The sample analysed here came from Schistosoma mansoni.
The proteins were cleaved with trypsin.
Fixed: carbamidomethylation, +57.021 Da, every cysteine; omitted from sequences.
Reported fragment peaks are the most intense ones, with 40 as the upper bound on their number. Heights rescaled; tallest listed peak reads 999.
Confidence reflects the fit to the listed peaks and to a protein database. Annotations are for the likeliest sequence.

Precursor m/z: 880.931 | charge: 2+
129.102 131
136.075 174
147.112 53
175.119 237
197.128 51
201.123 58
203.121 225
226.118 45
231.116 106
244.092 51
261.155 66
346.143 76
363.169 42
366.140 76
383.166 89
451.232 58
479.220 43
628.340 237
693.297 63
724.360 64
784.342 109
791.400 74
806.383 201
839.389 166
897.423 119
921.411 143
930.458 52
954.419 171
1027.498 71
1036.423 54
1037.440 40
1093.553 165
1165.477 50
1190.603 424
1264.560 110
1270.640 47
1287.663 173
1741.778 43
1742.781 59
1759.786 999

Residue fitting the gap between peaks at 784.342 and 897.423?
Gap 113.081: leucine or isoleucine (L/I), residue mass 113.084.

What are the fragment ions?
- y1 +K, 147.112
- y2 +N, 261.155
- y7, 784.342
- y8 +I, 897.423
- y10 +PV, 1093.553
- y11 +P, 1190.603
- y12 +P, 1287.663
- b2 +MV, 231.116
- b3 +D, 346.143
- y1-H2O, 129.102
- y12-NH3, 1270.640
- a2, 203.121

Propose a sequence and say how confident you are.
  MVDQPPPVISSFSDNK | 0.99

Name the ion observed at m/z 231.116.
The annotation at m/z 231.116 is b2, which stands for the first 2 residues (MV), charge 1+.

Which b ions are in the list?
b2 and b3.